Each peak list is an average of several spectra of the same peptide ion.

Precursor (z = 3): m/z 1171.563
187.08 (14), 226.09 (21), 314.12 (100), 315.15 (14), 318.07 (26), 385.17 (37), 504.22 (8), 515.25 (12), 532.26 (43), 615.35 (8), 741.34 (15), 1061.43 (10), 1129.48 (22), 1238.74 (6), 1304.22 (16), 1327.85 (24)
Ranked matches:
1. VVDVFAM(ox)PQSGTGVSVEAVDHVFQTNM(ox)LDM(ox)LK (prob. 60%)
Interpreted peaks: 314.12 -> b3; 318.07 -> y5++; 385.17 -> a4; 504.22 -> y4-H2O; 532.26 -> a5; 1061.43 -> y29-H2O+++; 1129.48 -> b11-H2O

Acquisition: The sample was obtained from Zea mays. Acquired with HCD fragmentation. Low-resolution MS/MS; allow 0.5 m/z on fragment masses.